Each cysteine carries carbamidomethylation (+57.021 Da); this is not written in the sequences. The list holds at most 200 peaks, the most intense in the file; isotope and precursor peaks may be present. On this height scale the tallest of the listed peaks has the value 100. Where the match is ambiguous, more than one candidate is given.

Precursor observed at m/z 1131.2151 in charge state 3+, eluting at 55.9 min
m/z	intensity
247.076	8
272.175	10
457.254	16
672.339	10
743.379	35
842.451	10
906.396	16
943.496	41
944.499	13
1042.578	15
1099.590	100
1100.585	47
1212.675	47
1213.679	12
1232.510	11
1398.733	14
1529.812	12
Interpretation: MDISEKSDPDHHIIEDMWLGVTVASQGPAGR
Probability correct: 90%
Modified residues: none | Formula: C145H227N41O49S2 | Monoisotopic mass: 3390.5973 Da | Precursor error: +7.7 ppm | Protein: Integrin alpha-3 (Itga3, Q62470) | Position in protein: 106-136 | Protein's organism: Mus musculus | Precursor neutral mass: 3390.623 Da | Order not fixed by the main ion series: M1-D2, I3-D8, P9-D16, S25-Q26, G27-R31
Explained peaks: 247.08 = b2, 457.25 = y5, 672.34 = y7, 743.38 = y8, 842.45 = y9, 906.40 = b8, 943.50 = y10, 944.50 = y10 isotope, 1042.58 = y11, 1099.59 = y12, 1100.59 = y12 isotope, 1212.68 = y13, 1213.68 = y13 isotope, 1398.73 = y14, 1529.81 = y15

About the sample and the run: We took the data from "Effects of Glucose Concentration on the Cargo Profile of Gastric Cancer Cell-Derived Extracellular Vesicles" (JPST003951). The sample was prepared from Mus musculus. Sample details: strain: GAN-KP gastric cancer cells; material: extracellular vesicles from conditioned medium. Proteolytic enzyme: trypsin. The peptides were measured on Q Exactive.